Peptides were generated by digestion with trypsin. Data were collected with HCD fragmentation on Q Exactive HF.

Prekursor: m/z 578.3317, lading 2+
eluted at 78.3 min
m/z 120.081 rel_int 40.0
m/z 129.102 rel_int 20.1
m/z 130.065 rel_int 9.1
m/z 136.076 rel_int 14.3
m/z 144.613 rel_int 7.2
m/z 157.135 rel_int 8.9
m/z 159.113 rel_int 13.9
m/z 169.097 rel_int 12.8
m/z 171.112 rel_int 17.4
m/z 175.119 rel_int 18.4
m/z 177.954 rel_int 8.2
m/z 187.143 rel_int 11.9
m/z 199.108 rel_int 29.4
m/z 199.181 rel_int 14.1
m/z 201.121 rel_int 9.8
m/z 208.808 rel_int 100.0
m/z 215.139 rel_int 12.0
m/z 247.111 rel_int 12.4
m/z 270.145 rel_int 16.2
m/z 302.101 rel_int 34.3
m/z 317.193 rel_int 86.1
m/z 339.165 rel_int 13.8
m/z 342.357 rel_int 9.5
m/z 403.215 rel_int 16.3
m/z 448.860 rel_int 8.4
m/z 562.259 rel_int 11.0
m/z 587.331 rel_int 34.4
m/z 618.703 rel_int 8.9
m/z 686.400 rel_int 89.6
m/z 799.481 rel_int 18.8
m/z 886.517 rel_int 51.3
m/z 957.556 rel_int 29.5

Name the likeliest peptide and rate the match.
TPASIVAIRPM, 0.99

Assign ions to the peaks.
686.400	y6
886.517	y8
587.331	y5
957.556	y9
199.108	b2
799.481	y7
171.112	a2
403.215	y3
270.145	b3
339.165	b4-H2O
169.097	internal-PA
247.111	y2

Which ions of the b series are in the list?
b2 and b3.

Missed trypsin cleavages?
None present.